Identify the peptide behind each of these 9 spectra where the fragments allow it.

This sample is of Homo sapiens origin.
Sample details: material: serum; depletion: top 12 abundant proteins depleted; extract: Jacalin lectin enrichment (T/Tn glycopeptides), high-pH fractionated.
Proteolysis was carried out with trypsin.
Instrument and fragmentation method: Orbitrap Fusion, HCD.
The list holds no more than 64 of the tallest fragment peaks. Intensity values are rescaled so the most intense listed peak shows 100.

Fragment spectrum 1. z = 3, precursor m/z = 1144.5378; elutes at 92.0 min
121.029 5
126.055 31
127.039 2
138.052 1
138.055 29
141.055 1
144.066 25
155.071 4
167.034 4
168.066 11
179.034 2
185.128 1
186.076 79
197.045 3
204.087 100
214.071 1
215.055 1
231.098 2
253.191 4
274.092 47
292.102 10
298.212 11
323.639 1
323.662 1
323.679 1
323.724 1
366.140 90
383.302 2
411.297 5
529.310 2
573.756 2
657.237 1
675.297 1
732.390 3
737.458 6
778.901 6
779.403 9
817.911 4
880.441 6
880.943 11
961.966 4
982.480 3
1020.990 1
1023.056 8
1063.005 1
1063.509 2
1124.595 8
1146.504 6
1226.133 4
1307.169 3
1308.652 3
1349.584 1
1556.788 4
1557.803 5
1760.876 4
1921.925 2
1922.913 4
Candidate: unassigned

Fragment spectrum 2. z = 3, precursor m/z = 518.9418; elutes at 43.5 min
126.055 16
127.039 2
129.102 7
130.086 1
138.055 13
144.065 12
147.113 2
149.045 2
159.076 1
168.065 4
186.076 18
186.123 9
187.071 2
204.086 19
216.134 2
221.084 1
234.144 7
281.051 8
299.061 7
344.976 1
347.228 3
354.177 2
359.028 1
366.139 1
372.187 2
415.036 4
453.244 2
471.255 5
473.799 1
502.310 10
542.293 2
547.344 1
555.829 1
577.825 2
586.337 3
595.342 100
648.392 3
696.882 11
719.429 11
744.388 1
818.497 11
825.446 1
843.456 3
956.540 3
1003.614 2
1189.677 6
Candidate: GEGKVATTVISK with O-linked sugar of composition HexNAc1Hex1 (+365.132 Da) (unlocalised) (90%)
Explained peaks:
595.34	Y0++
204.09	ox HexNAc
186.08	ox HexNAc-H2O
138.06	ox HexNAc fragment
144.07	ox HexNAc fragment
818.50	y8
719.43	y7
696.88	Y1++
502.31	y10++
186.12	GK internal
234.14	y2
129.10	y1-H2O
1189.68	Y0
471.26	b5
168.07	ox HexNAc-2H2O
347.23	y3
843.46	b9
648.39	y6
956.54	b10
354.18	b4-H2O
1003.61	y10
453.24	b5-H2O
372.19	b4
542.29	b6
147.11	y1
216.13	y2-H2O
187.07	b2
744.39	b8
473.80	y9++
366.14	ox HexHexNAc
159.08	a2
547.34	y5
130.09	y1-NH3
825.45	b9-H2O

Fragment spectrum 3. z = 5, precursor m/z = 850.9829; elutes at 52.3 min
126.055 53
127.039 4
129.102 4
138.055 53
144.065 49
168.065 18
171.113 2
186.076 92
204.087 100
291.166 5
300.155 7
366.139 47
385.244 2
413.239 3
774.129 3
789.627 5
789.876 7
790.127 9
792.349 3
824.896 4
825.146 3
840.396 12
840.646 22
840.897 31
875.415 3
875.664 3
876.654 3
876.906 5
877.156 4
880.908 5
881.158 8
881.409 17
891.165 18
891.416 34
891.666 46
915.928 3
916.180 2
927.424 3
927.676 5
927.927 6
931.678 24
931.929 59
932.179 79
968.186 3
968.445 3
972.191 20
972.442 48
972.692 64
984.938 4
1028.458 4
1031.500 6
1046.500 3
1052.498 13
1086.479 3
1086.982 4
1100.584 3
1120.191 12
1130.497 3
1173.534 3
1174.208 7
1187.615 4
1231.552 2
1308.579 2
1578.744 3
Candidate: no reliable match

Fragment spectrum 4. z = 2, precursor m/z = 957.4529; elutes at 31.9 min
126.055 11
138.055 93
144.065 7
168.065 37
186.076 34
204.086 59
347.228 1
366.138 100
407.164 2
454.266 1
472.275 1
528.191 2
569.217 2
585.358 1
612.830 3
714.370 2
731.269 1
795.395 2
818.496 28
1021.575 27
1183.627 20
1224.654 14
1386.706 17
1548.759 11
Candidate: unassigned

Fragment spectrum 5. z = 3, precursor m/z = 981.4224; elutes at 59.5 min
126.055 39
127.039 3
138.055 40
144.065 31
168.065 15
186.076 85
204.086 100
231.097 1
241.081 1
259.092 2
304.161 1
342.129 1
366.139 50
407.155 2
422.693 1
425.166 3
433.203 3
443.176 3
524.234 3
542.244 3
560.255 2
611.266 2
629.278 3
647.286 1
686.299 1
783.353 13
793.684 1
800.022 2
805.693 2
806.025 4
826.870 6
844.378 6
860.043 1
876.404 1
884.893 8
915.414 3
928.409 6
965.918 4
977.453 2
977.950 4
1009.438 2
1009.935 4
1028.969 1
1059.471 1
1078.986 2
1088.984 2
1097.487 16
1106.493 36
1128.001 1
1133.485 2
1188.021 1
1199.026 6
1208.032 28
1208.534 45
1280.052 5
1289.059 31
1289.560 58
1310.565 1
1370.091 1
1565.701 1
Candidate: EETTVSPPHTSMAPAQDEER and O-linked sugar of composition HexNAc2Hex2 (+730.264 Da), position not fixed by the fragments (90%)
Explained peaks:
204.09	ox HexNAc
186.08	ox HexNAc-H2O
366.14	ox HexHexNAc
1208.53	Y1++ 13C
138.06	ox HexNAc fragment
1106.49	Y0++
144.07	ox HexNAc fragment
1208.03	Y1++
168.07	ox HexNAc-2H2O
783.35	y14++
826.87	y15++
844.38	y7
806.03	Y1+++ 13C
977.95	y18++ 13C
542.24	b5-H2O
443.18	b4-H2O
629.28	b6-H2O
915.41	y8
433.20	y3
977.45	y18++
560.26	b5
259.09	b2
1133.49	y10
805.69	Y1+++
422.69	y7++
686.30	y12++
1565.70	y14
304.16	y2
876.40	y16++
241.08	b2-H2O
647.29	b6
231.10	a2
342.13	b3-H2O

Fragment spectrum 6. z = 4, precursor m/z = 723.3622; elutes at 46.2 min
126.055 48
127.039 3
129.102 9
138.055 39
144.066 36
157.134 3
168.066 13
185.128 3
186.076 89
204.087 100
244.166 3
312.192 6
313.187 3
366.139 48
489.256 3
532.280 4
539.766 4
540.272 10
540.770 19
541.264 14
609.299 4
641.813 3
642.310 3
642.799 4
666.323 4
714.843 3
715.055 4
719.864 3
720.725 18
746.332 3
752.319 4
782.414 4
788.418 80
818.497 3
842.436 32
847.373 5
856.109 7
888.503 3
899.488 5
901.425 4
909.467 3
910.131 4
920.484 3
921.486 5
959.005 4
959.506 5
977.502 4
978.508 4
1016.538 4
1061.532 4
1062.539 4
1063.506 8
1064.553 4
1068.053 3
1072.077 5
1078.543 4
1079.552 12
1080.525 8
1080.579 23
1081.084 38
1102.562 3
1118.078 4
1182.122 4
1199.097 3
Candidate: unidentified

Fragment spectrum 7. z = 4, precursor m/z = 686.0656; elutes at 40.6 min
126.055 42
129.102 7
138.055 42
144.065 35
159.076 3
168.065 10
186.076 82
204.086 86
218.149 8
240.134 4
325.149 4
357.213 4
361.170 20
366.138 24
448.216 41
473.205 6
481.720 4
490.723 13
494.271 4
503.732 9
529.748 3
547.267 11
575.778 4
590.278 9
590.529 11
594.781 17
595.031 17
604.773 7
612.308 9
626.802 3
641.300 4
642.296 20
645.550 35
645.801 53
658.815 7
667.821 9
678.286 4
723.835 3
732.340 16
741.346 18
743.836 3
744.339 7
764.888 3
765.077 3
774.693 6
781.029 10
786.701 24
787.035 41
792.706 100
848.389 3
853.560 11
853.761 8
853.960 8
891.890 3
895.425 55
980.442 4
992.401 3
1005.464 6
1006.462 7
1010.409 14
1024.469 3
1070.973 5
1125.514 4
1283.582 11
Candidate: EKVHENENIGTTEPGEHQEAK with O-linked sugar of composition HexNAc1Hex1 (+365.132 Da); the site is not settled (90%)
Explained peaks:
792.71	Y0+++
204.09	ox HexNAc
186.08	ox HexNAc-H2O
895.43	y8
645.80	Y1++++ 13C
138.06	ox HexNAc fragment
448.22	y8++
645.55	Y1++++
144.07	ox HexNAc fragment
366.14	ox HexHexNAc
642.30	y12++
741.35	y6
595.03	Y0++++ 13C
594.78	Y0++++
732.34	b13-H2O++
490.72	b8++
547.27	b9++
1283.58	y12
168.07	ox HexNAc-2H2O
612.31	y5
667.82	b12-H2O++
503.73	y9-H2O++
218.15	y2
604.77	y11-H2O++
1006.46	y9-H2O
129.10	y1-H2O
1070.97	b19-H2O++
1125.51	y10
357.21	b3
494.27	b4
240.13	b2-H2O
980.44	b8
481.72	b8-H2O++
678.29	PGEHQE internal
575.78	b10++
1024.47	y9
848.39	b7-H2O
159.08	GT internal

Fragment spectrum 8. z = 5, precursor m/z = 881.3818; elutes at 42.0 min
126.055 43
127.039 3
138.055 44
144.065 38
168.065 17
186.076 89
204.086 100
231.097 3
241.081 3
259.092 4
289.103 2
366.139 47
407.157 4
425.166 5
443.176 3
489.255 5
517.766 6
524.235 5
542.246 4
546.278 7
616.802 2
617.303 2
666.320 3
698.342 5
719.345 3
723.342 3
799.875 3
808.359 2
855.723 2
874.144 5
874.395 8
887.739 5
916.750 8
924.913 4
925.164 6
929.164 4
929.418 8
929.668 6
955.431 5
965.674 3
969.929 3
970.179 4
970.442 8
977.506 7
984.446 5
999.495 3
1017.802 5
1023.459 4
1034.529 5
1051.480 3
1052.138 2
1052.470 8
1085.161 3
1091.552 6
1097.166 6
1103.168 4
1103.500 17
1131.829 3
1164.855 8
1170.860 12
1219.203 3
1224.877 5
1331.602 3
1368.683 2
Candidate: not identified

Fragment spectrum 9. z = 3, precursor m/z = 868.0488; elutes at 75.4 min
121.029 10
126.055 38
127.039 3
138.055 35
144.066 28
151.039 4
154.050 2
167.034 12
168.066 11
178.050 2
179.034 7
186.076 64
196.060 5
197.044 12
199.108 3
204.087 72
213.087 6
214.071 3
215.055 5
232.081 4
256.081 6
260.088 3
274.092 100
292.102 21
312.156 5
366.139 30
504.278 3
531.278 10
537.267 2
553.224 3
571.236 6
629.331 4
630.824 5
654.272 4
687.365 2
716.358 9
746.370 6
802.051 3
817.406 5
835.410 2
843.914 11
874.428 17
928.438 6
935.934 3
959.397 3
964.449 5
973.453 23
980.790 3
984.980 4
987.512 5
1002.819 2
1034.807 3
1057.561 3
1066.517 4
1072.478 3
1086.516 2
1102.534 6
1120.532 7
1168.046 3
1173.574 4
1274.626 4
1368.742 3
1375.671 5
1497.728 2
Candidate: DGSPDVTTADIGANTPDATK with O-linked sugar of composition HexNAc1Hex1NeuAc1 (+656.228 Da); the site is not settled (90%)
Explained peaks:
274.09	ox NeuAc-H2O
204.09	ox HexNAc
186.08	ox HexNAc-H2O
138.06	ox HexNAc fragment
366.14	ox HexHexNAc
144.07	ox HexNAc fragment
973.45	Y0++
292.10	ox NeuAc
874.43	y9
168.07	ox HexNAc-2H2O
843.91	y17++
531.28	y5
213.09	PD internal
1102.53	y11
571.24	b6
746.37	y7
1375.67	y14
312.16	PDV internal
817.41	y8
987.51	y10
1173.57	y12
654.27	b7-H2O
1274.63	y13
553.22	b6-H2O
199.11	TP internal
959.40	b10
1072.48	b11
260.09	b3